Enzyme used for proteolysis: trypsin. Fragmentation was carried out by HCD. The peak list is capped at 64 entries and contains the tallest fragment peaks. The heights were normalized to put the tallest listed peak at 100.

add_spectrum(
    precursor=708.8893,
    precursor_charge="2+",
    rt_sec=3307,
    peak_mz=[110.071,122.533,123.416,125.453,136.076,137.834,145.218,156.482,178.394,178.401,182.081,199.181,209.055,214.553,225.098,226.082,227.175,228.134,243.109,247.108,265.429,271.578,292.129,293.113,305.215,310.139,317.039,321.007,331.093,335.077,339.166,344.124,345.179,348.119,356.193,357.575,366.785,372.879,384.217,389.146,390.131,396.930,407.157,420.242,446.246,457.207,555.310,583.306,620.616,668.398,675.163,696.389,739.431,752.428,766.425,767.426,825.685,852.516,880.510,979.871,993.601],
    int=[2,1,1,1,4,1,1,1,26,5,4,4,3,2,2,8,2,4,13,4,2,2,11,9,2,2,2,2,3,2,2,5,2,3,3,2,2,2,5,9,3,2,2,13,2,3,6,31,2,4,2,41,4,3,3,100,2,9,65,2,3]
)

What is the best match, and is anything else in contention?
(tmtpro)-DYIALINQY
Assignment confidence: 99%

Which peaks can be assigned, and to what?
136.076 Imm-Y | 182.081 y1 | 199.181 internal LI-CO | 227.175 internal LI | 228.134 internal IN | 243.109 internal NQ | 292.129 y2-H2O | 293.113 y2-NH3 | 305.215 whole tag | 310.139 y2 | 356.193 internal INQ | 407.157 y3-NH3 | 420.242 b1 | 555.310 a2 | 583.306 b2 | 668.398 a3 | 696.389 b3 | 739.431 a4 | 767.426 b4 | 852.516 a5 | 880.510 b5 | 993.601 b6

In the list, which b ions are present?
b1, b2, b3, b4, b5 and b6.

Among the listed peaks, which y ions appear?
y1 and y2.

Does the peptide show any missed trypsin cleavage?
No missed sites.

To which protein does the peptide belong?
Acireductone dioxygenase (ADI1, Q03677), residues 171 to 179.